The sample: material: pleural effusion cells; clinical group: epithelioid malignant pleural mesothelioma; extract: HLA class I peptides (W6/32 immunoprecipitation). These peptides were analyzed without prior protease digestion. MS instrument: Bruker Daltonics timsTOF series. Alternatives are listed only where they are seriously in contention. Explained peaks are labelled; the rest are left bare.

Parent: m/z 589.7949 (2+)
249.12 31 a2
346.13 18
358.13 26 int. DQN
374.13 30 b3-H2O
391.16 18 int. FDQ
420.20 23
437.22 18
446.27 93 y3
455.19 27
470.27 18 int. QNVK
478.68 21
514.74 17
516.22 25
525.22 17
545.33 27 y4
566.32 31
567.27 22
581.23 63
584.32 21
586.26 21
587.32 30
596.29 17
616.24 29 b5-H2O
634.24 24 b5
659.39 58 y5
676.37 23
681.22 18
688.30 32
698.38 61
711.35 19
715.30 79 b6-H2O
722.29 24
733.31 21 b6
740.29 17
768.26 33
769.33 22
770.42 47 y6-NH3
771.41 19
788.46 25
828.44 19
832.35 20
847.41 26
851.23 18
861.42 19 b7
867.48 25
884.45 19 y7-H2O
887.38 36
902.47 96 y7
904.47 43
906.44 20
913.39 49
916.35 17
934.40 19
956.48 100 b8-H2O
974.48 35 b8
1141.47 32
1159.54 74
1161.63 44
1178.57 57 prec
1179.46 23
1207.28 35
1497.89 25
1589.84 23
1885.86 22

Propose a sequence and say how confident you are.
EFDQNVKLW
Confidence in the match: very strong, 99%

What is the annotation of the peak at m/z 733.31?
The ion observed at m/z 733.31 is b6. It represents the first 6 residues (EFDQNV), charge 1+.

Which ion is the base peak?
The annotation at m/z 956.48 is b8-H2O, which stands for the first 8 residues (EFDQNVKL), charge 1+ after loss of water.

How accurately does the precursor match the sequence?
theoretical_mz=589.7957; error=-1.3 ppm.